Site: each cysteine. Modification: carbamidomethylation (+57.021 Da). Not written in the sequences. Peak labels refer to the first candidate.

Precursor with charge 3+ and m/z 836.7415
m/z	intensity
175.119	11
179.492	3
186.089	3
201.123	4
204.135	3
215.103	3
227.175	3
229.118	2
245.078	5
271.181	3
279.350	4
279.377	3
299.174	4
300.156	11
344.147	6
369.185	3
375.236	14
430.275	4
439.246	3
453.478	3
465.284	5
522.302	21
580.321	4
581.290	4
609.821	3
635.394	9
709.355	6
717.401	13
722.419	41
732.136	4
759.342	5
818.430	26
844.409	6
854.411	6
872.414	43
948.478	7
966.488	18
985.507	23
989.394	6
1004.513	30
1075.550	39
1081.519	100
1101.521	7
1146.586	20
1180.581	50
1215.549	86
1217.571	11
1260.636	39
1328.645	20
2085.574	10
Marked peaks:
y1	175.119
y3	375.236
y4	522.302
y5	635.394
y6	722.419
y8	966.488
y9	1081.519
y10	1180.581
b2	227.175
b6	709.355
b7	872.414
b8	985.507
b10	1215.549
b11	1328.645
y2-17	271.181
y8-18	948.478
b7-18	854.411
internal-SL	201.123
internal-VD	215.103
internal-ID	229.118
internal-DE	245.078
internal-IDD	344.147
Match: LLEHSEYIDDIVDEDSLFSIR, probability 99%
Calculated monoisotopic mass: 2507.2068 Da
Explained intensity: 63%
Bond coverage: 13 of 20
Source protein: CID domain-containing protein (CAALFM_C210700CA, Q5A5P9)
Location: 181-201
Protein's organism: Candida albicans
Measured neutral mass: 2507.203 Da
Stretches of unproven order: E3-E6, E14-D15, S19-I20
Probably mixed in: ADLLNAAWTASEAALR/2 at m/z 836.94, with b3 300.156, y4 430.275, y9 1004.513, y10 1075.550, y11 1146.586, y12 1260.636

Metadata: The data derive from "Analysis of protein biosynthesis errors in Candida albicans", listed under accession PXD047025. Sample: Candida albicans. The sample: strain: T0; genotype: wild type; material: cells; medium: YPD; time: exponential phase (OD 1.0-1.5). For digestion, trypsin was used. What were the spectra measured on? Q Exactive.